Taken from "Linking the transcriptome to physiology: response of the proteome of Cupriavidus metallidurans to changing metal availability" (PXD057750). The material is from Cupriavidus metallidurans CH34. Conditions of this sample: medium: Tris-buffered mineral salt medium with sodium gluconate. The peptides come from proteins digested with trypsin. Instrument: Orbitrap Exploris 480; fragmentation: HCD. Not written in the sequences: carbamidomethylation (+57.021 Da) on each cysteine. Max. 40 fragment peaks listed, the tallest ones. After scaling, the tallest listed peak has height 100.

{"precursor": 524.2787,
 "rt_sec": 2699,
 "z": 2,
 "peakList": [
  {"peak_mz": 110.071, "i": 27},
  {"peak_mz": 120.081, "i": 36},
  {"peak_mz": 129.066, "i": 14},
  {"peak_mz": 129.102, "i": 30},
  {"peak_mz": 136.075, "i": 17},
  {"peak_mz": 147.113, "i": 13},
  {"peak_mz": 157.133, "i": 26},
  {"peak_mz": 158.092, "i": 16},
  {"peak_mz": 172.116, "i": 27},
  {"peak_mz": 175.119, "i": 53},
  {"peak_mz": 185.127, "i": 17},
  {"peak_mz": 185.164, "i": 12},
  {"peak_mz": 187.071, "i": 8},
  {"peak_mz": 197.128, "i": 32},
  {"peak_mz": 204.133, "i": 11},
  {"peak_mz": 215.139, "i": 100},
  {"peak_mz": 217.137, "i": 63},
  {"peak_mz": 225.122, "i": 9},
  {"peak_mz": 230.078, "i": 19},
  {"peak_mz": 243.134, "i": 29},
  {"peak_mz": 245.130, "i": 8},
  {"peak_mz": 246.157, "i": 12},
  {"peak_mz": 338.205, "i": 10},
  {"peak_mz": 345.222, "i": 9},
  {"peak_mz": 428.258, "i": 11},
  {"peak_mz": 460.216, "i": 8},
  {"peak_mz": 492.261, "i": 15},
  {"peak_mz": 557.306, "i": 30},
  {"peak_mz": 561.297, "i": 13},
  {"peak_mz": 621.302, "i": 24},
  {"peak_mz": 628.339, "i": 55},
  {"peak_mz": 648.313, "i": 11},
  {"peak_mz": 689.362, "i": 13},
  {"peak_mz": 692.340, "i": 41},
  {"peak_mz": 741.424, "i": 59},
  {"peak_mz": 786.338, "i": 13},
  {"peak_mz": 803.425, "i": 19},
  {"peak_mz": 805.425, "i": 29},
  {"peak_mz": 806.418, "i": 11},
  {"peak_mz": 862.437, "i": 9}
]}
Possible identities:
1. EILAEM[Oxidation]VAR: 0.99
Formula: C44H78N12O15S; Matched intensity: 51%; Backbone bonds with an ion: 7 of 8; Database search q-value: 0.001; Protein match: Hydrolase, alpha/beta fold family (Rmet_1157, Q1LP83); Position in protein: 251-259; Protein's organism: Cupriavidus metallidurans; Precursor neutral mass: 1046.543 Da; Residues the ladder does not order: E1-I2
Interpreted peaks: 175.119 is y1; 246.157 is y2; 345.222 is y3; 492.261 is y4; 621.302 is y5; 692.340 is y6; 805.425 is y7; 243.134 is b2; 158.092 is y1-NH3; 557.306 is y5-CH4SO; 628.339 is y6-CH4SO; 741.424 is y7-CH4SO; 225.122 is b2-H2O; 338.205 is b3-H2O; 215.139 is a2